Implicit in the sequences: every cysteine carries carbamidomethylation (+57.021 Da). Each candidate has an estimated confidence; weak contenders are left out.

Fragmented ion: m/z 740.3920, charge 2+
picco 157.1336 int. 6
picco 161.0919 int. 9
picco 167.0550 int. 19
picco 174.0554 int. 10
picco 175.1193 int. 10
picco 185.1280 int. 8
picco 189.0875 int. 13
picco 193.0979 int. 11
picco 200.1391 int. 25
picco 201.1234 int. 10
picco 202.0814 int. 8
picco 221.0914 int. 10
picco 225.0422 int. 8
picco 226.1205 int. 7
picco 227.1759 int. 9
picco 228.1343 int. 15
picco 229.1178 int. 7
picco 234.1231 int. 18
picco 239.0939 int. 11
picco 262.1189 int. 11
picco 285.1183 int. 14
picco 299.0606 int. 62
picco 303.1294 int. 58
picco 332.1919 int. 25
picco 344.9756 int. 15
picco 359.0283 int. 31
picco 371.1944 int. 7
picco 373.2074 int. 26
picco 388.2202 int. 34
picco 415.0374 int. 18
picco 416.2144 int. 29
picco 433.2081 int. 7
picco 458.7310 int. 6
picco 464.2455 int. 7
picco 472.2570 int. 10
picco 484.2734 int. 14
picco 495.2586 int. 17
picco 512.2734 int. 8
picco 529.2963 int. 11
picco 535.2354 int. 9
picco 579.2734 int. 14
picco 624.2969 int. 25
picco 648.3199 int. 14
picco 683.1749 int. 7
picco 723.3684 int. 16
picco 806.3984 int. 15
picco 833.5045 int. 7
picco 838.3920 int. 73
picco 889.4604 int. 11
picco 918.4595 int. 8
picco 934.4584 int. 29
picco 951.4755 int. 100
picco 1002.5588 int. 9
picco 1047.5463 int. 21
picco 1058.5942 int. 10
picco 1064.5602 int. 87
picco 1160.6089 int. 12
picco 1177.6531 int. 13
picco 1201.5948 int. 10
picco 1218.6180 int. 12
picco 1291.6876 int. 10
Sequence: TSNILLDVEYNAK
Confidence in the match: almost certain, 99%
PTMs: none
Chemical formula: C65H106N16O23
Monoisotopic mass: 1478.7617 Da
Matched intensity: 58%
Backbone bonds with an ion: 9 of 12
Residues the ladder does not order: T1-S2, N11-K13
Ion assignments:
951.48 → y8
1064.56 → y9
838.39 → y7
303.13 → b3
388.22 → a4
934.46 → y8-17
416.21 → b4
200.14 → y2-18
332.19 → y3
624.30 → y5
495.26 → y4
723.37 → y6
228.13 → int(NI)
285.12 → b3-18
1177.65 → y10
189.09 → b2
1160.61 → y10-17
529.30 → b5
1291.69 → y11
201.12 → y2-17
227.18 → int(IL)
161.09 → a2
512.27 → b5-17
202.08 → int(SN)
229.12 → int(LD)

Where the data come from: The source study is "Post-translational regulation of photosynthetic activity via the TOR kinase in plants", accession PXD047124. Species sampled: Nicotiana benthamiana. Experimental condition: material: leaf; treatment: biotin labelling; extract: streptavidin enrichment of biotinylated proteins. Proteolysis was carried out with trypsin. Instrument: Q Exactive; fragmentation: HCD.